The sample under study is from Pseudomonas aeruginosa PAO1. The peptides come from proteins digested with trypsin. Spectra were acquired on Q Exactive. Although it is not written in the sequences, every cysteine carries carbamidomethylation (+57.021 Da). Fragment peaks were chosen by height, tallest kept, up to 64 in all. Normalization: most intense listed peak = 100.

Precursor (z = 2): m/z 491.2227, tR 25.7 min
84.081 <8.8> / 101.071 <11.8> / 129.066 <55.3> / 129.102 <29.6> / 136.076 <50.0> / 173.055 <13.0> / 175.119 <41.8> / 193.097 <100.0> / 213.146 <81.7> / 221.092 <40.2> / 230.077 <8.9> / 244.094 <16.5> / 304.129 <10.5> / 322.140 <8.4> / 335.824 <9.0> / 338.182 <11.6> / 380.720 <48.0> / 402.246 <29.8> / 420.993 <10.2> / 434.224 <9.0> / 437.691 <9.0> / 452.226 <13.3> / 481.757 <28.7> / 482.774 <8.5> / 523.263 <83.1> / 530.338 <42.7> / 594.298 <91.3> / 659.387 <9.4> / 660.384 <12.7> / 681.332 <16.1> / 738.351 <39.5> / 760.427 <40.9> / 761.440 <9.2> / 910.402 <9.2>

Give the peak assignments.
175.119: y1+ +R | 338.182: y2+ +Y | 452.226: y3+ +N | 523.263: y4+ +A | 594.298: y5+ +A | 681.332: y6+ +S | 738.351: y7+ +G | 910.402: y9+ +GD | 129.066: b2+ +AG | 244.094: b3+ +D | 101.071: a2+ | 173.055: internal GD | 230.077: internal GDG | 136.076: Imm-Y

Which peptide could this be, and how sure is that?
1. AGDGSAANYR (confidence 99%)

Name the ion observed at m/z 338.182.
m/z 338.182 represents y2+, namely the last 2 residues (YR), charge 1+.

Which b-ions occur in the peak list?
b2 and b3.

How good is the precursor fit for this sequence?
The calculated m/z comes out at 491.2229, for an error of -0.3 ppm.

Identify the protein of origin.
DUF2135 domain-containing protein (PA4487, Q9HVT4), residues 34 to 43.